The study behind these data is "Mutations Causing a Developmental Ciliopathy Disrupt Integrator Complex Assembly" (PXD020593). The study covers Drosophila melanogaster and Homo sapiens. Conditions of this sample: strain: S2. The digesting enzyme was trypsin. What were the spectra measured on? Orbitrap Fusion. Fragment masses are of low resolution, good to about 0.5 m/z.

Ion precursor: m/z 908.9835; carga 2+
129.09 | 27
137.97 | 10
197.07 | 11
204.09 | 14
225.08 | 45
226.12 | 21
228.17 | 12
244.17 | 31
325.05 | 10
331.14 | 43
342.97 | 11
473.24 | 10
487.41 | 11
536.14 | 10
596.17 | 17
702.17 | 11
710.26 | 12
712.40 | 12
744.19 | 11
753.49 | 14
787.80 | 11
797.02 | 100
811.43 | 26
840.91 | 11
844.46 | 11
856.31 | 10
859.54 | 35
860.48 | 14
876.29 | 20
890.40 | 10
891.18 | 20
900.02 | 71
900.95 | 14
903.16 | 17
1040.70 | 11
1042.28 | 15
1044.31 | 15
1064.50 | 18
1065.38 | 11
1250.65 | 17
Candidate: HSPGSTPNSQAPVLISPK
Certainty: probable
Mods: none; Formula: C79H129N23O26; Theoretical neutral mass: 1815.9479 Da; Error: +2.5 ppm; Matched intensity: 50%; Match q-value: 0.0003; Protein match: Hat-trick, isoform D (htk, Q9VWP5); Species: Drosophila melanogaster
Fragment ions: y1-H2O at 129.09; a2 at 197.07; b2 at 225.08; y2 at 244.17; y3 at 331.14; y7 at 753.49; y16 2+ at 797.02; y17 2+ at 840.91; precursor-H2O 2+ at 900.02; b11 at 1064.50; b11 13C at 1065.38; y12 at 1250.65